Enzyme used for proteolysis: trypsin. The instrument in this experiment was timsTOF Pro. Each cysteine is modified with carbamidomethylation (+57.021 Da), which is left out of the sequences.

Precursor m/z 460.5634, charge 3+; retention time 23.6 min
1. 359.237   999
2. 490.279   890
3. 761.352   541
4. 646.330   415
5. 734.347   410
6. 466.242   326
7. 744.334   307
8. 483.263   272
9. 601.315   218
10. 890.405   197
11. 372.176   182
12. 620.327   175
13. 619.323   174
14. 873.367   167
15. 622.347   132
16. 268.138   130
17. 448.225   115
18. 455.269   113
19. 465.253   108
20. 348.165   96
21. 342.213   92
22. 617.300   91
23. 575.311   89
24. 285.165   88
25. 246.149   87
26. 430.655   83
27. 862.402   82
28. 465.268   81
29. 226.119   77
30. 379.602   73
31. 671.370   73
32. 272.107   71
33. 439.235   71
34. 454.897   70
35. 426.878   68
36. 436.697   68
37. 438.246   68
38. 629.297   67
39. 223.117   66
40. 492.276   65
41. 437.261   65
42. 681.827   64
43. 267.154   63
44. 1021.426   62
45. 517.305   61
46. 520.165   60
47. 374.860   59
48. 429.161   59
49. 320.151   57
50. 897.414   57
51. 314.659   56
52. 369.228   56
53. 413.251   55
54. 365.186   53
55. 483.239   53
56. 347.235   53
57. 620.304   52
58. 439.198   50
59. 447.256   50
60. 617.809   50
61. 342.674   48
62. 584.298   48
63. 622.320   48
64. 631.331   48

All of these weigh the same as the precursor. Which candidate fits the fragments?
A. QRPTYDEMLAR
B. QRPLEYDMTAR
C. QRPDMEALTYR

Answer: A (QRPTYDEMLAR). Matched b and y ions per candidate: 11 for A, 1 for B and 2 for C.

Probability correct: 99%
Explained peaks:
267.15 b2-H2O+
268.14 b2-NH3+
285.17 b2+
314.66 b5-H2O++
342.21 y3-NH3+
359.24 y3+
365.19 b3-NH3+
372.18 b6-H2O++
436.70 b7-H2O++
455.27 a4+
465.25 b4-H2O+
466.24 b4-NH3+
483.26 b4+
490.28 y4+
601.32 y5-H2O+
617.30 y10-H2O++
617.81 y10-NH3++
619.32 y5+
629.30 b5-NH3+
646.33 b5+
734.35 y6+
744.33 b6-NH3+
761.35 b6+
862.40 a7+
873.37 b7-NH3+
890.41 b7+
897.41 y7+
1021.43 b8+